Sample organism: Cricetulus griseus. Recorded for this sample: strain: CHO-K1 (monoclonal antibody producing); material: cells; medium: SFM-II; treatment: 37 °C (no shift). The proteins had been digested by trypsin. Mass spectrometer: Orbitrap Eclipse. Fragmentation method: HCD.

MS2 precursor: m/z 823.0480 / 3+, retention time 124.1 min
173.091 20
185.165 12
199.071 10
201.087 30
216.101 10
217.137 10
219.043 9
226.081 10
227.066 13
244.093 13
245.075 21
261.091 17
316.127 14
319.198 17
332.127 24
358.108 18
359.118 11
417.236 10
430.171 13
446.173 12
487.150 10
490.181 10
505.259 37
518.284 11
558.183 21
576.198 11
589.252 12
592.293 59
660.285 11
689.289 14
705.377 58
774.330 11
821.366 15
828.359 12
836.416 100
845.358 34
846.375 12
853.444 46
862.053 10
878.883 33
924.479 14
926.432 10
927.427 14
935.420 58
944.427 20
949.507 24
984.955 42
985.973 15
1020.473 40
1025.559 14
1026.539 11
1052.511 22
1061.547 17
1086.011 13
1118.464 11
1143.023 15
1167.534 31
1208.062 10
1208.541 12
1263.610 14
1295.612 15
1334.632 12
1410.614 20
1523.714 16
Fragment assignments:
319.198: y3 +TAK
505.259: y5 +GE
592.293: y6 +S
705.377: y7 +L
836.416: y8 +M
949.507: y9 +I
1052.511: y10 +C
1167.534: y11 +D
1295.612: y13 +GA
1410.614: y14 +D
1523.714: y15 +L
201.087: b2 +AE
490.181: b5 +SSD
589.252: b6 +V
660.285: b7 +A
774.330: b8 +N
845.358: b9 +A
944.427: b10 +V
926.432: b10-H2O
173.091: a2
219.043: int(DC)
244.093: int(DGA)
332.127: int(DCI)
359.118: int(DGAD)
Putative peptide: AESSDVANAVLDGADCIMLSGETAK, 0.99
Intensity explained: 48%
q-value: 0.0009
Measured neutral mass: 2466.122 Da
Residues whose order the peaks leave open: A1-E2, S3-D5, G13-A14, G21-E22, T23-K25